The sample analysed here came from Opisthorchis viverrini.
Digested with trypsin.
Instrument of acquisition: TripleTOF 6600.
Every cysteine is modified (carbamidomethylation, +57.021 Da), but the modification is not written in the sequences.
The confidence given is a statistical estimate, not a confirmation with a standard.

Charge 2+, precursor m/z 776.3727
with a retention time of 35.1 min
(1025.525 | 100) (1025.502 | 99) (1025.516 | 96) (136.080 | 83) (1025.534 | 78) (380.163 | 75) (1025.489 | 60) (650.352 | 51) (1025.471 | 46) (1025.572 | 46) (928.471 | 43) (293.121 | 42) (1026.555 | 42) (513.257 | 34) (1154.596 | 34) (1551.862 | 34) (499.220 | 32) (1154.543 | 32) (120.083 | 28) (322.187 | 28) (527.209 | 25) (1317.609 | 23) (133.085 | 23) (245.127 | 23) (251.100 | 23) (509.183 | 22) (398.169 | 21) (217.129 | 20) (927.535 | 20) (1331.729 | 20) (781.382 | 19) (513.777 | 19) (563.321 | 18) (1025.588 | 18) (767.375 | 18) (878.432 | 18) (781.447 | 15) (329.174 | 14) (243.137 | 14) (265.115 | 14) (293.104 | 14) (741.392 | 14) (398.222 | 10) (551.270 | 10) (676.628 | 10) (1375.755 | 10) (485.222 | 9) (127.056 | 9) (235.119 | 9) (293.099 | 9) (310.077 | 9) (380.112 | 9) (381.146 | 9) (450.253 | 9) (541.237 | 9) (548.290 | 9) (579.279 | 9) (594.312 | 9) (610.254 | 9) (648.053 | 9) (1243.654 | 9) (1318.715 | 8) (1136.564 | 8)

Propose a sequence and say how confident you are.
FSYEPFMSIQFR (almost certain)

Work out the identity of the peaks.
1025.53 y8, 380.16 b3-H2O, 650.35 y5, 928.47 y7, 513.26 y8²⁺, 1154.54 y9, 120.08 Imm-F, 322.19 y2, 527.21 b4, 1317.61 y10, 398.17 b3, 781.38 y6, 563.32 y4, 767.38 prec-H2O²⁺, 450.25 y3, 1136.56 y9-H2O

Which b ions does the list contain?
b3 and b4.